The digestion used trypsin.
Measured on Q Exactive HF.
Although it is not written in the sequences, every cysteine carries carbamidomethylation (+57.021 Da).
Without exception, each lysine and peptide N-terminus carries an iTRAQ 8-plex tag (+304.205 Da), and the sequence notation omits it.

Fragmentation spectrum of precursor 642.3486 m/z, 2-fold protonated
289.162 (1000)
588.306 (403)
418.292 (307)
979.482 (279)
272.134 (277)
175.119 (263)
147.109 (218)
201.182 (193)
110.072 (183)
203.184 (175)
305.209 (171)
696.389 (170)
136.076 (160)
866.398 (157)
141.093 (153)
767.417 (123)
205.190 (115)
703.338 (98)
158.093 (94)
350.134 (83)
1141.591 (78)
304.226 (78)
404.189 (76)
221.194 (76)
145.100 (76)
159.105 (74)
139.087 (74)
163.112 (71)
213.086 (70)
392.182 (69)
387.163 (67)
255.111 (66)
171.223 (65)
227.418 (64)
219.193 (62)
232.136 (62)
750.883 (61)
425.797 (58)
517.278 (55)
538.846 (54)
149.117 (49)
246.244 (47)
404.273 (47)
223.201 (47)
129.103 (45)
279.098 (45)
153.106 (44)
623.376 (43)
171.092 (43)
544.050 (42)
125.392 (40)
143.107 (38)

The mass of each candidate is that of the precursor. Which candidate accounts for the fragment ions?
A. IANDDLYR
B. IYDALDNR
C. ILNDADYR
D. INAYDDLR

Choice B (IYDALDNR). Matches (b and y ions) = 3 for A, 10 for B, 3 for C and 3 for D.

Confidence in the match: very high
Marked peaks: immonium Y = 136.076 | y1-NH3 = 158.093 | y1 = 175.119 | y2-NH3 = 272.134 | YD internal = 279.098 | y2 = 289.162 | YDA internal = 350.134 | y3-NH3 = 387.163 | y3 = 404.189 | b1 = 418.292 | y4 = 517.278 | y5 = 588.306 | b3 = 696.389 | y6 = 703.338 | b4 = 767.417 | y7 = 866.398